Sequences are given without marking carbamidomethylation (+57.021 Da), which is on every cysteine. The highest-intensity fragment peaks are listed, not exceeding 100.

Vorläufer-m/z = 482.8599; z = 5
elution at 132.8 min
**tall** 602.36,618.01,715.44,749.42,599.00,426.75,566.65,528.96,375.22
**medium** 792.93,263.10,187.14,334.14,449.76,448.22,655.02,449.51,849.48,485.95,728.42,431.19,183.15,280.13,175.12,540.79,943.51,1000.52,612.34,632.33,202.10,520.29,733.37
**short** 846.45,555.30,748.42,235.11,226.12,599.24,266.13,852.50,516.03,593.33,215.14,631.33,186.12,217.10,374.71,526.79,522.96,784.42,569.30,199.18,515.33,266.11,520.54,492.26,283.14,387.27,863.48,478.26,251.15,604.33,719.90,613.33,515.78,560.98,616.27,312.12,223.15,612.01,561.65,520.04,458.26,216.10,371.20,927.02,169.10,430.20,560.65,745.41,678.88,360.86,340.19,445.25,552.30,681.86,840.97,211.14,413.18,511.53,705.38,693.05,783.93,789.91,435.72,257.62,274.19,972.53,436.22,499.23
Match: FDAPQGPIEVRPNHHISQIVR
How sure: 0.99
Mass error: -1.4 ppm
Matched intensity: 54%
Fragment assignments:
169.10: int. AP
175.12: y1
183.15: int. PI-CO
211.14: int. PI
216.10: int. SQ
223.15: int. HI-CO
226.12: int. PQ
235.11: a2
251.15: int. HI
263.10: b2
274.19: y2
283.14: int. PQG
334.14: b3
340.19: int. PIE
387.27: y3
413.18: b4-H2O
426.75: y7²⁺
431.19: b4
485.95: y12³⁺
515.33: y4
528.96: y13³⁺
566.65: y14³⁺
599.00: y15³⁺
599.24: b6-NH3
602.36: y5
616.27: b6
618.01: y16³⁺
678.88: y11²⁺
693.05: y18³⁺
715.44: y6
719.90: y12-NH3²⁺
728.42: y12²⁺
783.93: y13-H2O²⁺
784.42: y13-NH3²⁺
792.93: y13²⁺
840.97: y14-NH3²⁺
849.48: y14²⁺
852.50: y7
972.53: y8-NH3

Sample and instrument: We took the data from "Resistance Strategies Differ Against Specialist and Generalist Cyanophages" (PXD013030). Experimental condition: organism: Synechococcus; treatment: cyanophage infection. The sample was digested using trypsin. Setup: Q Exactive, HCD.